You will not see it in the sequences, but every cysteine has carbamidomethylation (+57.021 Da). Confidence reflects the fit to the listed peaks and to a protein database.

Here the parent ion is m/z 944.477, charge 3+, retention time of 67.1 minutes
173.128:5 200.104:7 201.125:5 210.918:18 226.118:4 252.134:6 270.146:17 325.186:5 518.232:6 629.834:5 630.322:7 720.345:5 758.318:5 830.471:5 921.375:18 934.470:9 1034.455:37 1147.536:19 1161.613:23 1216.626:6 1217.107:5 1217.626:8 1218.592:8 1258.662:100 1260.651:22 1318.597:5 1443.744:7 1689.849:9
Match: YHEQEAYIIAQAGVPGAVTIATNMAGR
Confidence: probable, 90%
Modified residues: none | Calculated mass: 2830.4072 Da | Bonds covered: 9 of 26 | Species: Brucella abortus | Observed mass: 2830.409 Da | Order not shown by the fragments: Y1-A6, Q11-V14, G16-V18, T19-I20, A21-R27
Annotation:
173.128 5 internal VT-CO
200.104 7 internal AQ
201.125 5 internal VT
210.918 18 unassigned
226.118 4 internal PGA
252.134 6 unassigned
270.146 17 unassigned
325.186 5 internal AGVP
518.232 6 unassigned
629.834 5 y13++
630.322 7 unassigned
720.345 5 y7
758.318 5 b6
830.471 5 unassigned
921.375 18 b7
934.470 9 y9
1034.455 37 b8
1147.536 19 b9
1161.613 23 y12
1216.626 6 unassigned
1217.107 5 unassigned
1217.626 8 unassigned
1218.592 8 b10
1258.662 100 y13
1260.651 22 unassigned
1318.597 5 unassigned
1443.744 7 unassigned
1689.849 9 unassigned

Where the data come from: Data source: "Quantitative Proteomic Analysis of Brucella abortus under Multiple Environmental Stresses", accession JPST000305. Species of origin: Brucella abortus. The sample: strain: 104-M; material: cells. The sample was digested using trypsin. For these measurements the instrument was Q Exactive.